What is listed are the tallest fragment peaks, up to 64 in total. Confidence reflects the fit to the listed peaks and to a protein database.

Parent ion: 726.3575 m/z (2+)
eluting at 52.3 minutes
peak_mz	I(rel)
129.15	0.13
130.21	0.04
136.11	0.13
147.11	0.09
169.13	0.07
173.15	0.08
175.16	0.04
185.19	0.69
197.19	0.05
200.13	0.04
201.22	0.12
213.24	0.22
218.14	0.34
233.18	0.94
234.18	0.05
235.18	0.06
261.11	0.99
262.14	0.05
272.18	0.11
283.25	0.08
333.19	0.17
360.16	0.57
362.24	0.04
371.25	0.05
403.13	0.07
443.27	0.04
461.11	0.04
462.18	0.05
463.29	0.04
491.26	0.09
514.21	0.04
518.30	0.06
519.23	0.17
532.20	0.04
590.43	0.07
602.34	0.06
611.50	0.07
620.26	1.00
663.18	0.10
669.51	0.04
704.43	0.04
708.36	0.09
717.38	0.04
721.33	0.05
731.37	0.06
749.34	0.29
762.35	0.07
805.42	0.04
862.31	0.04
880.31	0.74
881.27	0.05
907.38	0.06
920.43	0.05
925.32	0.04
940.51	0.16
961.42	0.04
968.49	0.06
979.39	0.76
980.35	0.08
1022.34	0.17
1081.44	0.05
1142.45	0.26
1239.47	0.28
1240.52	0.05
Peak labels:
147.11,y1
218.14,y2
333.19,y3
462.18,y4
519.23,y5
620.26,y6
749.34,y7
880.31,y8
979.39,y9
1142.45,y10
1239.47,y11
213.24,b2
129.15,y1-18
200.13,y2-18
602.34,y6-18
731.37,y7-18
862.31,y8-18
961.42,y9-18
185.19,a2
717.38,parent-18^2
136.11,imm Y
881.27,y8+i
980.35,y9+i
1240.52,y11+i
Best candidate: IVPYVMETGEN[+0.9840]AK (confidence 0.99)
PTMs: deamidation on N11
Elemental formula: C64H102N14O22S
Mass error: -0.6 ppm
Share of listed intensity explained: 54%
Bond coverage: 11 of 12
From protein: Putative major capsid protein (SPN3US_0075, G5DEG8)
Protein positions: 222-234
Measured neutral mass: 1450.700 Da

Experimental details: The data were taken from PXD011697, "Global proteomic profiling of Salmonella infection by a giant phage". The sample was prepared from Salmonella phage SPN3US. Conditions of this sample: material: cells; medium: M9CA medium with glucose. The protease here was trypsin. Acquisition instrument: Orbitrap Fusion Lumos. Fragment tolerance: 0.5 m/z.